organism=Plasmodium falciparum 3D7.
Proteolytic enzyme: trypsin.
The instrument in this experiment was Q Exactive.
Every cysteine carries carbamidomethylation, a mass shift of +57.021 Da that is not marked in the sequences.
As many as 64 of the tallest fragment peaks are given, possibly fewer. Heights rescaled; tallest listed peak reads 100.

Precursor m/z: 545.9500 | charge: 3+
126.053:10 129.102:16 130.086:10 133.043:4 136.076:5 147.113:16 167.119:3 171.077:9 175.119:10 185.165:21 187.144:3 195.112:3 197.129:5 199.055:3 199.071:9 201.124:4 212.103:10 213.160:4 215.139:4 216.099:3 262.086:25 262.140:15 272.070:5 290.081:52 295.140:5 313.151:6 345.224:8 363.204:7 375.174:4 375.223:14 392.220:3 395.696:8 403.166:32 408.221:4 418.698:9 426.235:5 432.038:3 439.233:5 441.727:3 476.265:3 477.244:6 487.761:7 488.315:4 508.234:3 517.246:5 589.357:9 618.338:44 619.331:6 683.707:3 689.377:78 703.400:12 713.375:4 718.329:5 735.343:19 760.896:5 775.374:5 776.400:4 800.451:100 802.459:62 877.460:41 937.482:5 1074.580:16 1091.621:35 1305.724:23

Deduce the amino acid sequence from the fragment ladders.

Precursor record: m/z 545.9500 | charge 3+ | neutral mass 1634.828 Da.

With water plus a proton (19.018) as the starting point, the y ladder from the C-terminus reads:
y1 147.113: +128.095 = K
y2 262.140: +115.027 = D
y3 375.223: +113.083 = L/I
y4 488.315: +113.092 = L/I
y5 589.357: +101.042 = T
y6 703.400: +114.043 = N
y7 800.451: +97.051 = P
The last y ion falls 835.38 short of MH+, which corresponds to an unassigned stretch

The b series is read from the N-terminus and starts from a proton (1.007):
b2 195.112: +194.105 = a mass that would fit P + P
b4 363.204: +168.092 = a gap that could be A + P
b5 477.244: +114.040 = N
b(n) 735.343: +258.099 = a mass that would fit E + E

From b 735.343, y 800.451 and the neutral mass: 101.05 = T

Sequence with mass gaps: {194.105}{168.092}N{258.099}TPNTLLDK. Any L could be I.

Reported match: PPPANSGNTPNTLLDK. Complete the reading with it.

194.105: PP, 194.106 by calculation
168.092: PA, 168.090 by calculation
258.099: SGN, 258.096 by calculation
Calculated mass 1634.826 Da; observed 1634.828 Da.

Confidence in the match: 99%
Fragment matches: 129.102 = y1-H2O+, 130.086 = y1-NH3+, 147.113 = y1+, 167.119 = a2+, 195.112 = b2+, 262.140 = y2+, 295.140 = int NTP-H2O, 313.151 = int NTP, 363.204 = b4+, 375.223 = y3+, 392.220 = y7-NH3++, 426.235 = int PNTL, 477.244 = b5+, 488.315 = y4+, 589.357 = y5+, 703.400 = y6+, 735.343 = b8+, 760.896 = y15-H2O++, 800.451 = y7+